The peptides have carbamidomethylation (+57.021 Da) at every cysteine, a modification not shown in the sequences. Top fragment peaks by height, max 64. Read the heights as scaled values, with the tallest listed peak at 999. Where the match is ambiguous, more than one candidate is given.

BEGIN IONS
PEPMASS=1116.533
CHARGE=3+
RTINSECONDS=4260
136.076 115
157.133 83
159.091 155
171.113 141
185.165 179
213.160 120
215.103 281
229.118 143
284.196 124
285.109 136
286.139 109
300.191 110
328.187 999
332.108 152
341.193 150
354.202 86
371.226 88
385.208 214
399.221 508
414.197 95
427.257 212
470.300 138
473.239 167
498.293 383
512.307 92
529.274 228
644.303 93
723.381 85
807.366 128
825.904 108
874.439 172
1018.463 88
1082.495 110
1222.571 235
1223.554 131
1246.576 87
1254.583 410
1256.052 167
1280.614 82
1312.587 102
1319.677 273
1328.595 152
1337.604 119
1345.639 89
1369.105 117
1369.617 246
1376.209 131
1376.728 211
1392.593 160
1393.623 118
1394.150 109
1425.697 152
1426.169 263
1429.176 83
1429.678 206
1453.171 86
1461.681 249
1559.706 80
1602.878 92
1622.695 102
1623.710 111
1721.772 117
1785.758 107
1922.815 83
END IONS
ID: VDIVAINDPFIDLHYMVYM[Oxidation]FQYDSTHGK (confident, 98%)
Modified residues: oxidation on M19 | Formula: C154H223N35O45S2 | Intensity explained: 55%
Peak identities: 341.193 is y3 | 529.274 is y5 | 644.303 is y6 | 807.366 is y7 | 1082.495 is y9 | 1392.593 is y11 | 1622.695 is y13 | 1785.758 is y14 | 1922.815 is y15 | 1018.463 is y16²⁺ | 1254.583 is y20²⁺ | 1369.105 is y22²⁺ | 215.103 is b2 | 328.187 is b3 | 427.257 is b4 | 498.293 is b5 | 1328.595 is y11-CH4SO | 1721.772 is y14-CH4SO | 1222.571 is y20-CH4SO²⁺ | 300.191 is a3 | 470.300 is a5 | 284.196 is internal-IVA | 399.221 is internal-DIVA | 414.197 is internal-AIND | 473.239 is internal-DPFI | 723.381 is internal-PFIDLH | 136.076 is Y immonium | 1369.617 is y22²⁺ isotope | 1623.710 is y13 isotope

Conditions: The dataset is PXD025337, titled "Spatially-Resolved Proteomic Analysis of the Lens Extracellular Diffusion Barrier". Sample organism: Bos taurus. Sample conditions: material: lens cortex (laser capture microdissected). Peptides were generated by digestion with trypsin. Instrument used: Q Exactive Plus. Fragmentation used: HCD.